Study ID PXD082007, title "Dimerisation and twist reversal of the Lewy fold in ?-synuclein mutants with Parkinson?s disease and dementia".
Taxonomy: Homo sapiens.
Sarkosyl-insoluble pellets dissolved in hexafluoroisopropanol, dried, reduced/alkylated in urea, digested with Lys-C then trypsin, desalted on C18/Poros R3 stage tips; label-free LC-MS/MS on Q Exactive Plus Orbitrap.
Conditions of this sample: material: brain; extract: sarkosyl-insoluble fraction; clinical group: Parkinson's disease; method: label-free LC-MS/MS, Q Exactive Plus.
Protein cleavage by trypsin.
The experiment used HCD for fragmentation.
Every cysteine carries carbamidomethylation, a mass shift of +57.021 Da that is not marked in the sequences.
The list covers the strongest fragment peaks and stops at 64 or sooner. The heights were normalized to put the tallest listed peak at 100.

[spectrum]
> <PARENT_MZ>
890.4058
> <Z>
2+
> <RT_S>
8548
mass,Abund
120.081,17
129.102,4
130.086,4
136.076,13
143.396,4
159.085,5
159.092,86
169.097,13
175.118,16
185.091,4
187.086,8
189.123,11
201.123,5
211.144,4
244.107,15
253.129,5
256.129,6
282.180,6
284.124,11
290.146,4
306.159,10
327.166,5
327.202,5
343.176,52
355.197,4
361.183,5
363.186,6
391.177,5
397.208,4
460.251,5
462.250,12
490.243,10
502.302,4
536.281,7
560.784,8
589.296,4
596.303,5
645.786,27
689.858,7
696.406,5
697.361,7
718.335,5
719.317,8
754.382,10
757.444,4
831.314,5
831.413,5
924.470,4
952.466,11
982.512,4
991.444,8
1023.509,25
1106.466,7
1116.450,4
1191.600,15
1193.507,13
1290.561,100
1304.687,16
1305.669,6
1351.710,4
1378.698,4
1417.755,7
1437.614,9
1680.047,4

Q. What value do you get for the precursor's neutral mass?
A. (m/z − 1.00728) × 2 = 1778.797 Da.

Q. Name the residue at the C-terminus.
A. Arginine, i.e. R.

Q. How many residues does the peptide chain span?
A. Number of residues: 15.

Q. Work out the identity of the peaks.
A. 175.118 -> y1, 290.146 -> y2, 361.183 -> y3, 460.251 -> y4, 589.296 -> y5, 718.335 -> y6, 831.413 -> y7, 991.444 -> y8, 1106.466 -> y9, 1193.507 -> y10, 1290.561 -> y11, 645.786 -> y11 2+, 1437.614 -> y12, 719.317 -> y12 2+, 343.176 -> b3, 490.243 -> b4, 129.102 -> a2, 462.250 -> a4, 185.091 -> int. PS, 244.107 -> int. GW, 391.177 -> int. GWF, 120.081 -> Imm-F, 159.092 -> Imm-W

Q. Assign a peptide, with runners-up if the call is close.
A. VGWFPSDCLEEVAN(+0.98)R
Estimated confidence: confident

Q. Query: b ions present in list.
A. b3 and b4.